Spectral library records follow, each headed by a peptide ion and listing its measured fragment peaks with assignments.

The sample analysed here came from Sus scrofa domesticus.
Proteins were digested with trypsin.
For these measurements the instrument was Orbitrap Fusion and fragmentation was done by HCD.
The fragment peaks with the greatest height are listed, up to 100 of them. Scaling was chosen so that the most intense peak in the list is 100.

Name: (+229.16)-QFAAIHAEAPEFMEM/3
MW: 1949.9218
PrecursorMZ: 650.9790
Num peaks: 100
101.071 9 imm Q
102.055 17 imm E
104.053 10 imm M
110.071 81 imm H
120.081 48 imm F
133.032 8
136.076 16
149.548 7
149.559 15
149.569 7
150.058 18 y(1)
158.092 6
159.092 6
167.081 13
173.493 6
175.119 53
183.149 6
185.092 7
199.071 6
201.123 7
213.087 14
225.098 6
227.102 15
230.170 100 intact tag
248.180 26
257.113 6
261.090 27 y(2)-H2O
271.176 6
287.099 6
315.259 19
328.149 6
343.254 30
374.171 13 internal-PEF
376.275 87
400.275 6
433.296 32
442.322 14
449.260 44 b(6) 2+
454.276 6
455.260 17
463.307 11
472.288 11
473.328 7
484.778 19 b(7) 2+
489.359 18
499.344 7
504.334 9
535.302 7
545.313 17
546.380 20
549.301 39 b(8) 2+
558.307 11
570.343 12
571.362 7
576.333 7 b(3)
576.390 24
579.790 8
584.818 47 b(9) 2+
588.796 11
614.369 7
618.404 50
621.307 23
638.332 9
644.246 13
644.381 17
647.369 31 b(4)
647.427 24
656.408 6
659.463 13
687.285 6
692.343 19
697.865 8 b(11) 2+
700.360 6
714.393 6
715.282 27
715.382 13
730.500 12
738.390 6
742.427 10
757.464 6
760.365 23
760.452 49 b(5)
760.514 8
794.485 12
800.372 6
828.365 24
839.410 12
843.400 6
861.412 9
897.511 10 b(6)
952.493 8
957.399 16
990.456 6
1021.513 7
1039.524 14
1059.474 25
1077.485 11
1097.591 9 b(8)
1142.512 17
1143.517 33
Confidence: high

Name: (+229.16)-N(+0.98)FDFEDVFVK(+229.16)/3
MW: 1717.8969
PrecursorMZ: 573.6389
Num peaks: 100
102.055 7 imm E
103.054 2
110.071 2
115.086 2
120.080 65 imm F
123.080 2
136.075 3
141.102 2
158.092 2
159.091 10
169.097 2
173.490 23
173.499 8
173.610 2
175.119 6
176.159 2
181.060 2
184.096 2
187.107 6
200.103 3
205.321 2
208.097 2
219.149 7
222.119 2
227.066 5
229.118 2
230.170 40 intact tag
231.098 2
235.107 2
242.149 2
248.180 18
249.122 3 internal-FE-CO
273.212 2
277.118 3 internal-FE
313.244 2
316.150 2
329.238 3
331.254 2
343.253 9
345.197 28 b(1)
359.249 2 y(1)-NH3
375.272 3
376.275 100 y(1)
385.218 3
386.259 2
402.246 5
411.751 2
417.217 5
420.756 3
433.296 5
442.323 4
447.313 3
456.336 6
458.281 5
461.246 2
473.327 5
475.344 46 y(2)
475.378 3
476.271 3
478.234 8
489.359 23
492.264 5 b(2)
517.271 3
520.329 5
549.263 3
562.353 7
571.363 7
588.428 6
606.341 2
607.292 39 b(3)
622.411 33 y(3)
644.345 5
646.311 4
649.250 2
658.342 2
686.391 29
699.461 3
716.395 5
716.483 4
718.433 3
722.353 4
726.365 4 a(4)
754.360 18 b(4)
757.423 3
759.393 4
761.414 3
769.429 5
787.525 3
793.395 3
829.484 5
833.426 19
849.417 7
850.417 12
855.412 2 a(5)
856.408 3 a(5) iso1
883.398 4 b(5)
926.439 2
998.429 50 b(6)
1004.513 2
1097.500 5 b(7)
Confidence: high

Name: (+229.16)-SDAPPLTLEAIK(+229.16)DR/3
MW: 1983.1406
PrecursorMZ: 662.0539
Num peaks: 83
100.688 2
109.362 2
110.071 5
116.070 3
120.081 2
124.756 3
141.102 3
143.943 3
151.911 3
155.126 3
158.092 5 y(1)-NH3
159.091 3
167.092 3
173.149 6
173.490 39
173.499 14
175.118 55 y(1)
186.184 3
187.144 3 internal-LT-CO
188.160 5
204.377 3
215.138 6 internal-LT
221.673 3
230.170 47 intact tag
248.180 14
288.203 6
289.207 6 a(1)
290.146 8 y(2)
300.663 27
308.197 5 internal-PPL
317.201 7 b(1)
349.189 9
369.628 3
376.275 12
380.747 5 y(4) 2+
416.266 13 y(5) 2+
432.228 72 b(2)
442.630 3
447.250 7
456.256 8
473.327 6
475.268 6 a(3)
485.044 3
492.217 5
498.099 4
503.265 100 b(3)
537.327 6 y(7) 2+
570.540 3
577.317 4
587.372 6
600.318 15 b(4)
630.376 6 y(3)-NH3
656.381 7 precursor-NH3 3+
692.920 18 y(10) 2+
718.388 8
725.045 4
732.938 5 y(11)-NH3 2+
741.447 39 y(11) 2+
776.966 16 y(12) 2+
777.467 19 y(12) 2+ iso1
782.459 5 a(6)
810.453 14 b(6)
814.498 7 y(5)-NH3
831.524 11 y(5)
867.475 5
877.994 7
878.494 9
893.498 10 b(7)-H2O
899.539 7
900.527 4
905.510 14
906.018 20
911.499 7 b(7)
913.506 8
914.013 21
914.513 42
943.539 8 y(6)-NH3
960.564 15 y(6)
1073.647 10 y(7)
1174.696 9 y(8)
1224.658 4 b(10)
1376.698 4
1384.834 9 y(10)
Confidence: high